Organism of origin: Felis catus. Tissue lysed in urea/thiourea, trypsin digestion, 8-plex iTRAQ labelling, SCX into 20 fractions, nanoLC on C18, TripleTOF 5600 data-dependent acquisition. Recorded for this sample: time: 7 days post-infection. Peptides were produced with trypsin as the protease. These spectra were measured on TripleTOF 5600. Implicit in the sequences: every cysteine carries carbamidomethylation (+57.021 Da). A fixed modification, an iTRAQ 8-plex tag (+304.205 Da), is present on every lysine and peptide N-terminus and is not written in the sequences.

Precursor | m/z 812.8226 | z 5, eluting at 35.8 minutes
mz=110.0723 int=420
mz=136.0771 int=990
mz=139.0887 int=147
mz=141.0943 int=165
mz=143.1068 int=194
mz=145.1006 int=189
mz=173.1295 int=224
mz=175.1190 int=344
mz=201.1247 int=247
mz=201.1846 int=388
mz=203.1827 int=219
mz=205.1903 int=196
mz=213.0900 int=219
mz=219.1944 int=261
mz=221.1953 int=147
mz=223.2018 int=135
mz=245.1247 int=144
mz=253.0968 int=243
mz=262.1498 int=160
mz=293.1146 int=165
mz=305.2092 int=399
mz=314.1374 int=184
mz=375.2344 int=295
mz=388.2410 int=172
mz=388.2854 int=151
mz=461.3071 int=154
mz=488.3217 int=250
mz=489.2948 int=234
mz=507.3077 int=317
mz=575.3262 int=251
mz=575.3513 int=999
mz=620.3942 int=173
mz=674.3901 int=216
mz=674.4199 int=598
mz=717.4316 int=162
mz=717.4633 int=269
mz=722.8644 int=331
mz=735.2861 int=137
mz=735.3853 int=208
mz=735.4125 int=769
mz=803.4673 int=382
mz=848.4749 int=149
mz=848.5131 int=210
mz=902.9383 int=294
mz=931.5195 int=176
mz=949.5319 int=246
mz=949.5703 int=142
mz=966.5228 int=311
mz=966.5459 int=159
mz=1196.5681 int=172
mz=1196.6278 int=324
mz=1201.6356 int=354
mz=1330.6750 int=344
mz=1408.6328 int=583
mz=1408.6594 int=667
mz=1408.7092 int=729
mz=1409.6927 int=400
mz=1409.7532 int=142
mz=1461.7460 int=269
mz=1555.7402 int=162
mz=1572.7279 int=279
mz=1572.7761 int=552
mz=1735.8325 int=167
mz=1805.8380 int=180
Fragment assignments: imm(H) = 110.0723; imm(Y) = 136.0771; int. SI-CO = 173.1295; y1 = 175.1190; int. SI = 201.1247; y2-NH3 = 245.1247; y2 = 262.1498; int. EY = 293.1146; y3 = 375.2344; y4 = 488.3217; b2-H2O = 489.2948; b2 = 507.3077; y5 = 575.3513; b3 = 620.3942; y6 = 674.4199; b10++ = 722.8644; int. PDTEYE = 735.2861; b4 = 735.4125; y7 = 803.4673; b5 = 848.5131; b13-H2O++ = 902.9383; b6 = 949.5319; y8 = 966.5228; y10 = 1196.6278; b8 = 1201.6356; b9 = 1330.6750; y12 = 1408.7092; b11-NH3 = 1555.7402; b11 = 1572.7761; b12 = 1735.8325; b13-NH3 = 1805.8380
Rank 1: TTIDLTHDENQYSIGNLKPDTEYEVSLISR, probability 0.99
Calculated mass: 4059.0898 Da | Precursor mass error: -3.2 ppm | Share of listed intensity explained: 59% | Bond coverage: 20 of 29 | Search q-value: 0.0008 | From protein: Tenascin C (TNC, A0ABI7X4E5) | Protein positions: 847-876 | Protein's organism: Felis catus | Order not shown by the fragments: T1-T2, H7-D8, S13-K18, P19-D20, T21-E22